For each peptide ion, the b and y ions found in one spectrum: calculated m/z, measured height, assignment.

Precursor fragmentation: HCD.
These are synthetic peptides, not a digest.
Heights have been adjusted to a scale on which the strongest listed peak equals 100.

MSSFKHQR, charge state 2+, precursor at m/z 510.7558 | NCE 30
175.12 28 y1
219.08 19 b2
284.67 8 y4 2+
303.18 37 y2
306.11 13 b3
358.20 15 y5 2+
401.72 61 y6 2+
440.24 90 y3
445.24 100 y7 2+
568.33 47 y4
581.28 3 b5
715.40 28 y5
802.43 49 y6
846.39 6 b7
889.46 54 y7

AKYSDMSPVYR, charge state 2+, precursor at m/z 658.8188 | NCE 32
175.12 10 y1
200.14 39 b2
338.18 4 y2
363.20 19 b3
450.23 3 b4
534.30 17 y4
565.26 4 b5
621.34 20 y5
623.30 15 y10 2+
696.30 1 b6
752.38 42 y6
867.40 24 y7
954.43 68 y8
1117.50 100 y9

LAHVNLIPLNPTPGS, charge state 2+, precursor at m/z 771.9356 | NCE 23
260.12 100 y3
361.17 1 y4
421.26 2 b4
458.22 19 y5
535.30 1 b5
543.33 3 b10 2+
572.27 4 y6
591.85 2 b11 2+
642.38 9 b12 2+
648.38 7 b6
719.41 1 b14 2+
761.47 49 b7
782.40 31 y8
971.60 3 b9
1085.65 15 b10
1283.75 28 b12

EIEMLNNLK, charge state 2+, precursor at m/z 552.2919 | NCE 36
147.11 48 y1
243.13 29 b2
260.20 26 y2
374.24 39 y3
488.28 100 y4
601.37 96 y5
732.41 79 y6
861.45 74 y7

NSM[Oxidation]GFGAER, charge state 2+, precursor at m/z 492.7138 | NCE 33
175.12 18 y1
202.08 8 b2
290.15 2 y5 2+
304.16 6 y2
349.12 3 b3
375.20 7 y3
392.18 4 y7 2+
406.14 2 b4
432.22 52 y4
435.69 2 y8 2+
579.29 27 y5
636.31 100 y6
783.35 13 y7
870.38 3 y8

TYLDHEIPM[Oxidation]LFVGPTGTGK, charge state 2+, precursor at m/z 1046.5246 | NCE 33
147.11 6 y1
204.13 12 y2
265.12 13 b2
305.18 4 y3
362.20 16 y4
560.30 23 y6
615.30 4 b10 2+
617.33 74 y7
630.29 23 b5
716.39 23 y8
759.33 100 b6
800.41 7 y15 2+
863.46 25 y9
872.41 79 b7
1116.50 5 b9
1123.58 5 y11
1220.63 53 y12
1333.72 11 y13

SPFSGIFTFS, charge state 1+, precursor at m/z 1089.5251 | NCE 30
185.09 19 b2
253.12 20 y2
332.16 59 b3
419.19 26 b4
476.21 98 b5
589.30 100 b6
736.37 25 b7
837.41 26 b8

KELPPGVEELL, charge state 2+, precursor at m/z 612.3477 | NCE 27
132.10 19 y1
245.19 23 y2
258.14 3 b2
361.22 2 b7 2+
371.23 62 b3
374.23 2 y3
425.74 8 b8 2+
468.28 7 b4
490.26 31 b9 2+
503.27 5 y4
546.80 23 b10 2+
565.33 3 b5
622.36 6 b6
721.42 34 b7
756.41 11 y7
850.47 22 b8
853.47 76 y8
966.55 2 y9
979.51 100 b9
1092.59 33 b10

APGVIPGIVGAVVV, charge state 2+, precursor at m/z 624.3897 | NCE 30
118.09 9 y1
169.10 1 b2
217.15 64 y2
226.12 1 b3
316.22 1 y3
325.19 11 b4
438.27 22 b5
592.35 3 b7
705.43 20 b8
804.50 14 b9
810.51 6 y9
861.52 41 b10
932.56 100 b11
1031.62 80 b12
1130.69 4 b13

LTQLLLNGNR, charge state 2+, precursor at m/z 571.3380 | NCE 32
175.12 8 y1
215.14 15 b2
289.16 2 y2
343.20 34 b3
343.70 2 y6 2+
346.18 18 y3
456.28 22 b4
460.23 54 y4
464.27 3 y8 2+
569.37 6 b5
573.31 99 y5
686.39 100 y6
799.48 77 y7
927.54 47 y8
1028.58 9 y9

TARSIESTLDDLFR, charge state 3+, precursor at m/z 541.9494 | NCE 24
173.09 1 b2
175.12 4 y1
265.16 1 b5 2+
322.19 11 y2
329.19 1 b3
329.68 12 b6 2+
333.17 2 y5 2+
373.20 6 b7 2+
389.71 20 y6 2+
423.72 17 b8 2+
435.27 10 y3
440.23 9 y7 2+
480.26 8 b9 2+
483.75 7 y8 2+
529.31 8 b5
537.77 9 b10 2+
550.30 27 y4
595.29 5 b11 2+
651.83 1 b12 2+
658.35 20 b6
665.33 100 y5
726.38 1 y12 2+
745.38 11 b7
778.41 29 y6
846.43 29 b8
879.46 5 y7
959.52 2 b9
966.49 6 y8
1189.57 1 b11

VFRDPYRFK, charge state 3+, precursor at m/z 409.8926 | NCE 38
147.11 34 y1
247.14 10 b2
259.64 9 b4 2+
294.18 22 y2
355.70 17 y5 2+
403.25 28 b3
450.28 27 y3
467.75 4 b7 2+
491.27 7 y7 2+
518.27 81 b4
564.80 54 y8 2+
613.35 89 y4
615.32 4 b5
710.40 100 y5
825.43 8 y6

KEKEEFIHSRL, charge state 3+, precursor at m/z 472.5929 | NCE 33
132.10 9 y1
256.65 52 y4 2+
258.14 8 b2
288.20 4 y2
313.19 10 y5 2+
322.67 1 b5 2+
375.24 44 y3
386.24 1 b3
386.73 6 y6 2+
396.20 7 b6 2+
451.25 4 y7 2+
452.74 1 b7 2+
512.29 100 y4
515.28 2 b4
515.77 6 y8 2+
521.27 2 b8 2+
579.82 29 y9 2+
625.38 22 y5
644.33 25 b5
772.45 10 y6
791.39 11 b6
901.49 9 y7
904.48 4 b7
1030.53 9 y8

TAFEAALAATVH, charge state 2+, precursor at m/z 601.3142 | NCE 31
156.08 76 y1
173.09 90 b2
255.15 30 y2
306.18 1 y6 2+
320.16 42 b3
356.19 35 y3
427.23 45 y4
449.20 19 b4
498.27 77 y5
515.27 8 y10 2+
520.24 11 b5
591.28 12 b6
611.35 62 y6
682.39 71 y7
704.36 4 b7
753.43 100 y8
775.40 3 b8
882.47 46 y9
1029.54 31 y10
1100.57 1 y11